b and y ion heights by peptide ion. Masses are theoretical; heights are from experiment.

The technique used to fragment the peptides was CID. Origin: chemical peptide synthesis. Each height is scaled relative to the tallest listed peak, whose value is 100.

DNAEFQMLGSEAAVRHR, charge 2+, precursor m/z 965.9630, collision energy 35
301.114; 1 = b3
312.178; 2 = y2
430.157; 1 = b4
463.252; 1 = y8++
468.279; 1 = y3
491.762; 1 = y9++
548.305; 1 = y10++
567.347; 1 = y4
577.225; 1 = b5
613.825; 1 = y11++
638.385; 1 = y5
677.854; 1 = y12++
705.284; 1 = b6
709.422; 6 = y6
751.388; 19 = y13++
810.378; 1 = b15++
815.910; 2 = y14++
836.324; 1 = b7
838.464; 1 = y7
851.428; 4 = y15++
878.907; 2 = b16++
908.450; 100 = y16++
925.496; 1 = y8
949.408; 1 = b8
982.518; 2 = y9
1006.430; 1 = b9
1093.462; 1 = b10
1095.602; 1 = y10
1222.505; 1 = b11
1226.642; 1 = y11
1293.542; 1 = b12
1354.701; 1 = y12
1364.579; 1 = b13
1463.647; 1 = b14
1501.769; 1 = y13
1619.748; 3 = b15
1630.812; 1 = y14
1756.807; 10 = b16

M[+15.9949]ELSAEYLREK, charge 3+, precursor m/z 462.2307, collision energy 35
138.581; 1 = y2++
147.113; 2 = y1
216.632; 1 = y3++
273.174; 3 = y4++
276.155; 1 = y2
277.085; 11 = b2
390.169; 12 = b3
419.227; 19 = y6++
432.257; 5 = y3
454.745; 22 = y7++
477.201; 1 = b4
498.261; 74 = y8++
545.341; 12 = y4
548.238; 1 = b5
554.803; 100 = y9++
555.268; 75 = b9++
619.325; 44 = y10++
619.790; 44 = b10++
677.281; 5 = b6
708.404; 7 = y5
837.446; 1 = y6
840.344; 1 = b7
908.484; 1 = y7
953.428; 1 = b8
995.516; 1 = y8
1109.530; 1 = b9

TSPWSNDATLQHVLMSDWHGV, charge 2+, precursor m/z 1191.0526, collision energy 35
472.219; 2 = b4
498.246; 45 = y4
559.251; 2 = b5
590.782; 1 = y10++
613.273; 14 = y5
669.807; 1 = b12++
673.294; 2 = b6
700.305; 46 = y6
719.341; 1 = b13++
761.877; 1 = y13++
775.884; 1 = b14++
788.321; 12 = b7
797.396; 4 = y14++
831.345; 60 = y7
841.404; 6 = b15++
854.909; 1 = y15++
859.358; 4 = b8
911.931; 9 = y16++
942.433; 7 = b17++
944.429; 100 = y8
955.447; 29 = y17++
960.406; 4 = b9
1035.473; 2 = b18++
1043.498; 39 = y9
1073.490; 14 = b10
1140.529; 14 = y20++
1180.557; 53 = y10
1201.548; 5 = b11
1308.615; 36 = y11
1338.607; 33 = b12
1421.699; 44 = y12
1437.676; 88 = b13
1522.747; 45 = y13
1550.760; 69 = b14
1593.784; 76 = y14
1681.800; 65 = b15
1708.811; 17 = y15
1768.832; 12 = b16
1822.854; 14 = y16
1883.859; 84 = b17
1909.886; 14 = y17

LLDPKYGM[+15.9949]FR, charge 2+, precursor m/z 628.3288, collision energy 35
175.119; 1 = y1
227.175; 4 = b2
284.179; 3 = b5++
322.187; 1 = y2
342.202; 7 = b3
345.157; 1 = y5++
394.221; 1 = b7++
409.205; 5 = y6++
439.255; 1 = b4
457.731; 100 = y7++
467.739; 1 = b8++
469.223; 1 = y3
515.245; 8 = y8++
526.244; 5 = y4
541.273; 1 = b9++
567.350; 1 = b5
571.787; 3 = y9++
689.308; 16 = y5
730.413; 1 = b6
787.435; 1 = b7
817.403; 1 = y6
914.455; 21 = y7
934.470; 1 = b8
1029.482; 2 = y8
1081.539; 1 = b9

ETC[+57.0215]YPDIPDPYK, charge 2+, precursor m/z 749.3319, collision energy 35
231.098; 1 = b2
310.176; 1 = y2
366.700; 1 = y6++
391.128; 3 = b3
407.229; 8 = y3
424.213; 1 = y7++
472.740; 2 = y8++
522.256; 1 = y4
554.192; 8 = b4
554.271; 8 = y9++
619.309; 54 = y5
634.287; 11 = y10++
651.244; 1 = b5
732.393; 8 = y6
766.271; 1 = b6
847.420; 4 = y7
879.355; 10 = b7
944.472; 100 = y8
976.408; 1 = b8
1091.435; 3 = b9
1107.536; 10 = y9
1188.488; 1 = b10
1267.566; 2 = y10
1351.551; 1 = b11
1368.614; 1 = y11